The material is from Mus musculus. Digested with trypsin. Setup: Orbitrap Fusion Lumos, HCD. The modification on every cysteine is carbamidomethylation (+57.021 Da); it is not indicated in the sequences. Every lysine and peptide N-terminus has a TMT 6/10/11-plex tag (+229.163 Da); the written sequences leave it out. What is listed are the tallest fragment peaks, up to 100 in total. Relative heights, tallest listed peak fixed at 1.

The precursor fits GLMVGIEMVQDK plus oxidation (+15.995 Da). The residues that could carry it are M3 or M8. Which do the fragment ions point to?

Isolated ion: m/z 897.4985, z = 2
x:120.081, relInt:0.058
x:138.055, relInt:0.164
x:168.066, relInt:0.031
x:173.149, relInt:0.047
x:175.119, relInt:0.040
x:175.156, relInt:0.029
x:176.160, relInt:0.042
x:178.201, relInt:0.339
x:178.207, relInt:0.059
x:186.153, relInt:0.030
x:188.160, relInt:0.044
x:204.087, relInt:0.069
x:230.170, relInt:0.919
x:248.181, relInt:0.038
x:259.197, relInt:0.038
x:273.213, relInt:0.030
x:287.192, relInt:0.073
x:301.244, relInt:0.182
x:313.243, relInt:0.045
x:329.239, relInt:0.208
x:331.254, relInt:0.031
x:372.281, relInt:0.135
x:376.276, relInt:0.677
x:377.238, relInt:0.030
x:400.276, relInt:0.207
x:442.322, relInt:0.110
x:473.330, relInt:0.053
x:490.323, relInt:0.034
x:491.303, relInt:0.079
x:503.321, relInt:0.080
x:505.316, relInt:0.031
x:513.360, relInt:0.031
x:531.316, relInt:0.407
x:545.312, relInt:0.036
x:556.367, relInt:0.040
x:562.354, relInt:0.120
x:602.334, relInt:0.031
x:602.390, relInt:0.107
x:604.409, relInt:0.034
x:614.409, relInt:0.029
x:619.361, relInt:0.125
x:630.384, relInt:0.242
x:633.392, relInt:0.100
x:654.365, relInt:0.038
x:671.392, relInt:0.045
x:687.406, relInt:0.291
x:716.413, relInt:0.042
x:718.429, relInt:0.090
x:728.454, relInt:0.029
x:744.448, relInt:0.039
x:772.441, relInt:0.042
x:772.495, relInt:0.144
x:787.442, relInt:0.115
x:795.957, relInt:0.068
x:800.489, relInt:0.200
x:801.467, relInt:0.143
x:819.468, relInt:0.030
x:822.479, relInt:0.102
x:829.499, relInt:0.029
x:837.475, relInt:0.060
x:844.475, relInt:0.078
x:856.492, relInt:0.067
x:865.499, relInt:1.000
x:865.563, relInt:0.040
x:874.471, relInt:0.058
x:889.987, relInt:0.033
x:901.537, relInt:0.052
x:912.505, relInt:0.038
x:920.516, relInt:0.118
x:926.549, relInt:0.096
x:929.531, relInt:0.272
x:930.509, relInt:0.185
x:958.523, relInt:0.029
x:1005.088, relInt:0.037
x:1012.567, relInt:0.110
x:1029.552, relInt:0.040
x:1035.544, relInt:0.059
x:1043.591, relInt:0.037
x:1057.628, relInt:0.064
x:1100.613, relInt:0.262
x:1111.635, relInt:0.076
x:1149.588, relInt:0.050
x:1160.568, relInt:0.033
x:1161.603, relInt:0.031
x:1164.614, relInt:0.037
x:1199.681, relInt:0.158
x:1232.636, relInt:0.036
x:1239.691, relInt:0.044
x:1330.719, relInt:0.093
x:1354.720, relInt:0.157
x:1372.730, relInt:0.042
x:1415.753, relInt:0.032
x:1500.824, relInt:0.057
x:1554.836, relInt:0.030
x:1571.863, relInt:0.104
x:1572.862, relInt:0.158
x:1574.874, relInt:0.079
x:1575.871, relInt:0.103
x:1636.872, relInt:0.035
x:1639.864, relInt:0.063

Assigned site M8: GLMVGIEM(+15.99)VQDK. b(3)+ at 531.316, b(5)+ at 687.406 and b(7)+ at 929.531: consistent with M8, not with M3.

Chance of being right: 99%
Identified fragments: {"865.499": "prec-CH4SO++", "230.170": "cleaved tag", "376.276": "y(1)+", "531.316": "b(3)+", "687.406": "b(5)+", "929.531": "b(7)+", "1100.613": "y(8)-CH4SO+", "630.384": "b(4)+", "400.276": "b(2)+", "800.489": "b(6)+", "930.509": "y(6)-CH4SO+", "1199.681": "y(9)-CH4SO+", "1354.720": "b(11)-CH4SO+", "772.495": "a(6)+", "801.467": "y(5)-CH4SO+", "372.281": "a(2)+", "619.361": "y(3)+", "1012.567": "b(8)-CH4SO+", "602.390": "a(4)+", "1330.719": "y(10)-CH4SO+", "718.429": "y(4)+", "503.321": "a(3)+", "491.303": "y(2)+", "1111.635": "b(9)-CH4SO+", "287.192": "b(1)+", "901.537": "a(7)+", "1239.691": "b(10)-CH4SO+", "259.197": "a(1)+", "1043.591": "y(7)-CH4SO+", "1164.614": "y(8)+", "602.334": "y(3)-NH3+"}